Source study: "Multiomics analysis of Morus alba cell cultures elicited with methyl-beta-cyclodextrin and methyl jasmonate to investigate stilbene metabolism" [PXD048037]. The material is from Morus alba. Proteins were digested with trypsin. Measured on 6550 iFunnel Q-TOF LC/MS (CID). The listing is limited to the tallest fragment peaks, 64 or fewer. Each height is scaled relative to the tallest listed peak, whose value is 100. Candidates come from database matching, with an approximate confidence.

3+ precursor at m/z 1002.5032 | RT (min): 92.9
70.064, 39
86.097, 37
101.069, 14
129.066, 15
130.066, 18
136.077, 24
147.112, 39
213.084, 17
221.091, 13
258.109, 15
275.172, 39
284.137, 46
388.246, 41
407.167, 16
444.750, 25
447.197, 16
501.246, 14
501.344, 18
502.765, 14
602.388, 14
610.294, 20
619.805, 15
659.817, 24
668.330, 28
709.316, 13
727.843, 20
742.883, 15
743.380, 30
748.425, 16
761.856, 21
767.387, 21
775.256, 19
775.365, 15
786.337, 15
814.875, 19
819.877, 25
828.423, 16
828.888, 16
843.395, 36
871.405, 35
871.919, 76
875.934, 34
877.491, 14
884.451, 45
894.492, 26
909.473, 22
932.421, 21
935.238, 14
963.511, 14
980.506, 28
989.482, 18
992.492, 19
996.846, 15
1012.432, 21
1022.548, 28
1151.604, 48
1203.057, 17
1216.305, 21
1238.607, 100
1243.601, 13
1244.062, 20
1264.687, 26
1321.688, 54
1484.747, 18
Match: IFSHPDVIAEEPWYGIEQEYTLLQK
Conf.: secure, 99%
Formula: C141H205N31O42
Calculated mass: 3004.4858 Da
Mass error: +0.6 ppm
Share of listed intensity explained: 56%
Cleavages seen: 14 of 24
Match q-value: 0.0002
Protein: Glutamine synthetase (L484_001109, W9SNP7)
Position in protein: 113-137
Observed mass: 3004.488 Da
Ion assignments:
m/z 70.064: imm. P
m/z 86.097: imm. L/I
m/z 101.069: imm. Q
m/z 136.077: imm. Y
m/z 147.112: y1
m/z 221.091: int YG
m/z 258.109: int EQ
m/z 275.172: y2
m/z 284.137: int PW
m/z 501.344: y4
m/z 502.765: y8-H2O++
m/z 602.388: y5
m/z 619.805: b11++
m/z 668.330: b12++
m/z 742.883: y12++
m/z 748.425: y6-NH3
m/z 871.405: b15++
m/z 875.934: y14-NH3++
m/z 884.451: y14++
m/z 894.492: y7
m/z 909.473: b8
m/z 980.506: b9
m/z 992.492: b17++
m/z 996.846: prec-NH3+++
m/z 1022.548: y8
m/z 1151.604: y9
m/z 1238.607: b11
m/z 1244.062: b21-H2O++
m/z 1264.687: y10
m/z 1321.688: y11
m/z 1484.747: y12